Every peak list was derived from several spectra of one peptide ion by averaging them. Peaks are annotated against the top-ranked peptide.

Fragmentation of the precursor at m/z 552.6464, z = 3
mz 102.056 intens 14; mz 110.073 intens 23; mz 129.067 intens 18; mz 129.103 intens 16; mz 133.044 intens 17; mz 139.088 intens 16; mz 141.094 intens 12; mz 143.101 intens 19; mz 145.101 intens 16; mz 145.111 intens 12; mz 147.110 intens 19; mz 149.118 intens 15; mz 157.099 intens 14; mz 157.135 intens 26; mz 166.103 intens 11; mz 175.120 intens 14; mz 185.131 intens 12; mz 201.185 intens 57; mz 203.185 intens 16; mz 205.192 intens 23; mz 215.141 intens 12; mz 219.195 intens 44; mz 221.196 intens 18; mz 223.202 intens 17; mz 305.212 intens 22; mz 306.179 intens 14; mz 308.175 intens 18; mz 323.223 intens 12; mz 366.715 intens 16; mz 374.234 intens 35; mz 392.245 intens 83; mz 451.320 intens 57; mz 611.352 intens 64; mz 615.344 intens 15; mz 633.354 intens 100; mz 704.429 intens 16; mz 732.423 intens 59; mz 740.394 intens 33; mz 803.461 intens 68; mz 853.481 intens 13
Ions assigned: y(1) +K(itraq8) = 451.320, y(2) +C(cam) = 611.352, y(2)^2+ = 306.179, y(3) +E = 740.394, y(4) +L = 853.481, b(1) +(itraq8)-S = 392.245, b(4) +PSG = 633.354, b(5) +V = 732.423, b(6) +A = 803.461, b(4)-H2O = 615.344, a(5) = 704.429, GV-CO internal = 129.103, GV internal = 157.099, AL-CO internal = 157.135, AL internal = 185.131, Imm-E = 102.056, Imm-C(cam) = 133.044, intact tag = 305.212
Matches:
1. (itraq8)-SPSGVALEC(cam)K(itraq8) | confident, 99%
Chemical formula: C57[13C]14H122N18[15N]2O22S; Calculated mass: 1654.9174 Da; Bond coverage: 7 of 9; Protein: Cytidine deaminase (cdd, P0ABF6); Organism: Escherichia coli; Order not shown by the fragments: P2-G4

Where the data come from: The sample material stems from Escherichia coli. Dissociation method: HCD.